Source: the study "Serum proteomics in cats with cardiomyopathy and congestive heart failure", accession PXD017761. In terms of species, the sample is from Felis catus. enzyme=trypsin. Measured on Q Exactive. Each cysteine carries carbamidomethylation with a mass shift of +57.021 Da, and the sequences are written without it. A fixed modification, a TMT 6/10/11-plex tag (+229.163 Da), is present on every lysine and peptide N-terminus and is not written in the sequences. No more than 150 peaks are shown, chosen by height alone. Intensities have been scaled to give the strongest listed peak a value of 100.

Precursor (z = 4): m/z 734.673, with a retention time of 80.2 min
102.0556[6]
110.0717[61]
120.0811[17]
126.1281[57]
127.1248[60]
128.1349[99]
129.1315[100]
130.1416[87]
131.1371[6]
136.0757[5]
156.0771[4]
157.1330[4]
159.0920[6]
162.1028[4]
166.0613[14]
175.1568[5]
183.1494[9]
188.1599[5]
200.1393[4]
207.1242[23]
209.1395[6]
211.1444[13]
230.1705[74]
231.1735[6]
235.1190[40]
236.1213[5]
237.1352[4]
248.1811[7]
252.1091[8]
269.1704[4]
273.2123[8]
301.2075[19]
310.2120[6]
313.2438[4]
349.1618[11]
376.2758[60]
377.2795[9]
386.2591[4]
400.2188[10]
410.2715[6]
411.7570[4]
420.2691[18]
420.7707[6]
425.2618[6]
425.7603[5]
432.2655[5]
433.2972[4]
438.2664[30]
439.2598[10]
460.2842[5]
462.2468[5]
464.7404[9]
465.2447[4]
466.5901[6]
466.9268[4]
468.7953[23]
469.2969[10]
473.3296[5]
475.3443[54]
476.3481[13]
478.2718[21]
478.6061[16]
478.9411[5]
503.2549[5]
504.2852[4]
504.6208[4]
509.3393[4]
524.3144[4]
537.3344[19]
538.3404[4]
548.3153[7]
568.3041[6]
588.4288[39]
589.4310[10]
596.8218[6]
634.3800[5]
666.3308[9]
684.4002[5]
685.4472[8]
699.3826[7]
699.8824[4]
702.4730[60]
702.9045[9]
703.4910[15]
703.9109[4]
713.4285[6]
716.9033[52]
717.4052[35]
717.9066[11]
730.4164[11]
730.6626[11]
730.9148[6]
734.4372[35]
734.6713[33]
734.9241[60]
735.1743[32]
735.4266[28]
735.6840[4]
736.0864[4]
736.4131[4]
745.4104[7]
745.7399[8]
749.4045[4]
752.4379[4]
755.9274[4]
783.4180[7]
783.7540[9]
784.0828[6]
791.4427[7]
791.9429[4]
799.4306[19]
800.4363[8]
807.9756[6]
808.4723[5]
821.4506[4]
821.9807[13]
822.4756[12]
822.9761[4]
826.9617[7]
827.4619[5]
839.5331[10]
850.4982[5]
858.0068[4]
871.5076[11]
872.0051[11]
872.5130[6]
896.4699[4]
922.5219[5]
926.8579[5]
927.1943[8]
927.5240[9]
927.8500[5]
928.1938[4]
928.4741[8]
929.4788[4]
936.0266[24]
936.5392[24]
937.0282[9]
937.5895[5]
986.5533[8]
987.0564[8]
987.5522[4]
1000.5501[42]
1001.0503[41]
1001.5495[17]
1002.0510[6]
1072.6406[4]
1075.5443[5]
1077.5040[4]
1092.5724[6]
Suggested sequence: AHVFDEFKPLVEEPHNLVK
Estimated probability: 99%
Other contenders: none in contention
Matched intensity: 80%; Cleavages seen: 17 of 18; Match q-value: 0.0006; Peptide ends: one end was not made by the enzyme; Residues whose order the peaks leave open: P9-L10
Matched peaks:
- 102.0556: immonium E
- 110.0717: immonium H
- 120.0811: immonium F
- 126.1281: reporter ion
- 127.1248: reporter ion
- 128.1349: reporter ion
- 129.1315: reporter ion
- 130.1416: reporter ion
- 131.1371: reporter ion
- 183.1494: PL-CO internal
- 207.1242: PH-CO internal
- 209.1395: HV-CO internal
- 211.1444: PL internal
- 230.1705: whole tag
- 231.1735: whole tag+i
- 235.1190: PH internal
- 236.1213: PH internal+i
- 237.1352: HV internal
- 252.1091: HN internal
- 269.1704: b3^2
- 273.2123: a1
- 301.2075: b1
- 310.2120: PLV internal
- 349.1618: PHN internal
- 376.2758: y1
- 377.2795: y1+i
- 400.2188: b5^2
- 410.2715: a2
- 411.7570: y5-NH3^2
- 420.2691: y5^2
- 420.7707: y5^2+i
- 438.2664: b2
- 460.2842: y6-NH3^2
- 462.2468: PHNL internal
- 464.7404: b6^2
- 465.2447: b6^2+i
- 468.7953: y6^2
- 469.2969: y6^2+i
- 475.3443: y2
- 476.3481: y2+i
- 478.2718: b8^3
- 478.6061: b8^3+i
- 478.9411: b8^3+2i
- 509.3393: a3
- 524.3144: y7-H2O^2
- 537.3344: b3
- 538.3404: b3+i
- 548.3153: b10^3
- 588.4288: y3
- 589.4310: y3+i
- 634.3800: EFK internal
- 684.4002: b4
- 685.4472: y4-NH3
- 702.4730: y4
- 716.9033: b8^2
- 717.4052: b8^2+i
- 717.9066: b8^2+2i
- 730.4164: precursor-NH3^4
- 730.6626: precursor-NH3^4+i
- 730.9148: precursor-NH3^4+2i
- 734.6713: precursor^4
- 734.9241: precursor^4+i
- 735.1743: precursor^4+2i
- 735.4266: precursor^4+3i
- 745.4104: b15^3
- 745.7399: b15^3+i
- 749.4045: DEFK internal
- 752.4379: y11^2
- 783.4180: b16^3
- 783.7540: b16^3+i
- 784.0828: b16^3+2i
- 799.4306: b5
- 800.4363: b5+i
- 839.5331: y5
- 871.5076: b11^2
- 872.0051: b11^2+i
- 872.5130: b11^2+2i
- 928.4741: b6
- 929.4788: b6+i
- 936.0266: b12^2
- 1000.5501: b13^2
- 1001.0503: b13^2+i
- 1001.5495: b13^2+2i
- 1002.0510: b13^2+3i
- 1075.5443: b7